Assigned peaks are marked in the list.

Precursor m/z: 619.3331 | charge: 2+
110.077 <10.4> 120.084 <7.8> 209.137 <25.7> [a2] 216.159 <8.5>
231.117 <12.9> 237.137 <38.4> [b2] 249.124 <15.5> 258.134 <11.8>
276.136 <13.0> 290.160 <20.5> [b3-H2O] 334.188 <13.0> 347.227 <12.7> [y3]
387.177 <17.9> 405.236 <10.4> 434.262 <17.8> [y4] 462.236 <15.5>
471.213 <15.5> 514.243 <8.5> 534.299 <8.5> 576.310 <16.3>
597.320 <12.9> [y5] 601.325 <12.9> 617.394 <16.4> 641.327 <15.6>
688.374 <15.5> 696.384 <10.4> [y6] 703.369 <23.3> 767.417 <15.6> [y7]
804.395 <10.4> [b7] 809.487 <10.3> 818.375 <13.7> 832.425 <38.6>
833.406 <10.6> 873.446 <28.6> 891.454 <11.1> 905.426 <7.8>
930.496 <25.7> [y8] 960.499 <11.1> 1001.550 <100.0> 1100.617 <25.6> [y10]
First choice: HVAYAVYSLSK [99%]
Modifications: none | Explained intensity: 30% | Bonds covered: 8 of 10 | Observed mass: 1236.652 Da | Order not shown by the fragments: L9-K11

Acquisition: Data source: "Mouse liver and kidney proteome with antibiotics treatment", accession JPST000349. The sample was sourced from Mus musculus. The proteins underwent trypsin digestion. Note that the instrument was TripleTOF 5600.